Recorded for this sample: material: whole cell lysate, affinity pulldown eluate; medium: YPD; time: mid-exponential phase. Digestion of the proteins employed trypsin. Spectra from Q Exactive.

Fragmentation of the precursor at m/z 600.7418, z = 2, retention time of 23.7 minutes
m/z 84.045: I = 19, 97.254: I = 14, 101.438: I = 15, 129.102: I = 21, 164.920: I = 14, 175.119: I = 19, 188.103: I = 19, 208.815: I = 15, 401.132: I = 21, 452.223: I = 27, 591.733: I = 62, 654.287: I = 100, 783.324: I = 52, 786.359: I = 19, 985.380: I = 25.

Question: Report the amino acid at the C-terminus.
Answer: That is arginine (R).

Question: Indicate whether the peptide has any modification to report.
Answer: No, there is none to report.

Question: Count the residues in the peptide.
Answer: It has 10 residues.

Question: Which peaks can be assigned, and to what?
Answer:
| m/z | ion |
|---|---|
| 175.119 | y(1) +R |
| 452.223 | y(3) +NY |
| 654.287 | y(5) +SD |
| 783.324 | y(6) +E |
| 985.380 | y(8) +SD |
| 401.132 | b(4)-17 |
| 188.103 | a(2) |
| 591.733 | prec-18^2 |
| 84.045 | E-18 immonium |

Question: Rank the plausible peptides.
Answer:
- QSSDESDNYR	confident, 99%

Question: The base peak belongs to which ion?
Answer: That's y(5) at m/z 654.287, in other words the last 5 residues (SDNYR), charge 1+.

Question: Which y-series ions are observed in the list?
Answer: y1, y3, y5, y6 and y8.

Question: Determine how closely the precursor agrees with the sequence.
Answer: The error is 0.0 ppm, given a calculated m/z of 600.7418.